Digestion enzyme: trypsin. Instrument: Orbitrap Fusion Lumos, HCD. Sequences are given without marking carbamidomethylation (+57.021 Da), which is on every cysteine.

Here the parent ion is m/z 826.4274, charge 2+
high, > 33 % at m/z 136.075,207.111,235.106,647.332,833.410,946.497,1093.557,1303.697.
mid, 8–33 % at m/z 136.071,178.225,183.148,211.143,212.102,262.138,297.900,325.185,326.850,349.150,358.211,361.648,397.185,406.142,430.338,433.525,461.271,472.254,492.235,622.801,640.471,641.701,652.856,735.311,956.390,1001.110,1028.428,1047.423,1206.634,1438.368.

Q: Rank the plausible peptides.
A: AYNPLFIWGESGLGK
Conf.: 0.99

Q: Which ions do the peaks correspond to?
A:
| m/z | ion |
|---|---|
| 461.27 | y(5) |
| 647.33 | y(7) |
| 833.41 | y(8) |
| 946.50 | y(9) |
| 1093.56 | y(10) |
| 1206.63 | y(11) |
| 1303.70 | y(12) |
| 235.11 | b(2) |
| 349.15 | b(3) |
| 207.11 | a(2) |
| 183.15 | internal-PL-CO |
| 211.14 | internal-PL |
| 212.10 | internal-NP |
| 325.19 | internal-NPL |
| 358.21 | internal-PLF |
| 472.25 | internal-NPLF |
| 136.08 | imm. Y |

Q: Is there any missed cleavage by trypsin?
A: There are none.